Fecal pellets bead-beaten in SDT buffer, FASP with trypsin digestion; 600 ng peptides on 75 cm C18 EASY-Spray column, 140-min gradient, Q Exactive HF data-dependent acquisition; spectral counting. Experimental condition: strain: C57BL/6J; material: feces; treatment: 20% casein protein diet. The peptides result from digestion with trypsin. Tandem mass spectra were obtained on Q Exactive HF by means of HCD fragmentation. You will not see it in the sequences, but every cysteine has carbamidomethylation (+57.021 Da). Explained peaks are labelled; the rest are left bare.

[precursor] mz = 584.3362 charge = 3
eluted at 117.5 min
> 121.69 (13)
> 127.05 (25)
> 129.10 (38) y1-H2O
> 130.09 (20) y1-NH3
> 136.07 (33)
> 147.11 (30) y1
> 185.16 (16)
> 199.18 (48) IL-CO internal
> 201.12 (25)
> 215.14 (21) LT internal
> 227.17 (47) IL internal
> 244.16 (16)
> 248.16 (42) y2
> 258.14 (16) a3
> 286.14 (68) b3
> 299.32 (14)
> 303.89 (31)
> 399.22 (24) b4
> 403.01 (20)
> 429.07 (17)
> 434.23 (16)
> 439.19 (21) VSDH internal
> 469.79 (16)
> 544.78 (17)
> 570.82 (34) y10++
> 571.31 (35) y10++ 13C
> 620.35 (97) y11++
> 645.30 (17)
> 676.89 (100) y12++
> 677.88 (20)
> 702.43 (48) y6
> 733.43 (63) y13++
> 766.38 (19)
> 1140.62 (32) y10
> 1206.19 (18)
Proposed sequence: GDILLVSDHVVELLTK
Match probability: 0.99
Not ruled out: nothing close
Molecular formula: C79H135N19O25
Precursor neutral mass: 1749.987 Da
Order taken from the database: G1-I3, S7-V10, V11-L14